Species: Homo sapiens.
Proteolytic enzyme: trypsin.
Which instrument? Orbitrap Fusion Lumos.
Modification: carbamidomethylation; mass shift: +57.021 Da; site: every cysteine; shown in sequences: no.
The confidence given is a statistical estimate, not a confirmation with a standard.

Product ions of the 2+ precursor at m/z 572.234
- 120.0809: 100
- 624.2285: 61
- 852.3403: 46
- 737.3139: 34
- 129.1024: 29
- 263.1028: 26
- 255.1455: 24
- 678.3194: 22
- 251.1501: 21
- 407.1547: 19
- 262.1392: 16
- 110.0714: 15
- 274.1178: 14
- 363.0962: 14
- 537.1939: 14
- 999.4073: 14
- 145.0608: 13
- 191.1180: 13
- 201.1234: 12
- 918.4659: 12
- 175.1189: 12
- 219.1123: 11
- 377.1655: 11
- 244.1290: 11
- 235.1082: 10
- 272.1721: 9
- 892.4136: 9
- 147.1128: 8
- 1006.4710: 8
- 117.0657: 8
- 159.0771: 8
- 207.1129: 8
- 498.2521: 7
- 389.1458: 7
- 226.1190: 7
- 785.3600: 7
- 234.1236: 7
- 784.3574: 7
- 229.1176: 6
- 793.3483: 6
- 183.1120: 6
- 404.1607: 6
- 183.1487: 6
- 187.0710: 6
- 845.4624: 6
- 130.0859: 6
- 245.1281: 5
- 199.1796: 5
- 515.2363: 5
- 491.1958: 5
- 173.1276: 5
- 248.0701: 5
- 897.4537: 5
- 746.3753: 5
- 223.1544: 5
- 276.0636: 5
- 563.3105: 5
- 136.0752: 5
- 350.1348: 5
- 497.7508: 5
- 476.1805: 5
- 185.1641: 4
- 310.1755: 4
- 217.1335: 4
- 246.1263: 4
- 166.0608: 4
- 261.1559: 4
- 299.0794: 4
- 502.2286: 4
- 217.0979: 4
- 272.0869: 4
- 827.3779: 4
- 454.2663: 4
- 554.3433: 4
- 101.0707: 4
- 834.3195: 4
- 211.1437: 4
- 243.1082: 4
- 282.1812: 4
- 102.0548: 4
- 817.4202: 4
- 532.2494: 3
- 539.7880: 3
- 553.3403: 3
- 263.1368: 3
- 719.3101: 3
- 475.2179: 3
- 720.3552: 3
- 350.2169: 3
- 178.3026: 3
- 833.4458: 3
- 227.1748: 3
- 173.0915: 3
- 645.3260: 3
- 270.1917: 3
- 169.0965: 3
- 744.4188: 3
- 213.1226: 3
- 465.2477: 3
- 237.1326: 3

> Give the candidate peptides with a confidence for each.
{"GSFDISCDKD": "99%"}

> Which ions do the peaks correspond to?
120.0809 (imm. F), 624.2285 (y5), 852.3403 (y7), 737.3139 (y6), 263.1028 (internal-FD), 407.1547 (b4), 262.1392 (y2), 274.1178 (b3-H2O), 363.0962 (internal-SCD), 537.1939 (y4), 999.4073 (y8), 145.0608 (b2), 201.1234 (internal-IS), 377.1655 (y3), 244.1290 (y2-H2O), 235.1082 (internal-SF), 117.0657 (a2), 207.1129 (internal-SF-CO), 389.1458 (b4-H2O), 229.1176 (internal-DI), 183.1120 (internal-IS-H2O), 404.1607 (internal-CDK), 491.1958 (y8-H2O^2+), 173.1276 (internal-IS-CO), 248.0701 (internal-SC), 276.0636 (internal-CD), 350.1348 (internal-SFD), 476.1805 (internal-DISC), 502.2286 (b5-H2O), 217.0979 (internal-SF-H2O), 834.3195 (y7-H2O), 719.3101 (y6-H2O)

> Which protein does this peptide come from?
Cathelicidin antimicrobial peptide (CAMP, P49913), residues 119 to 128.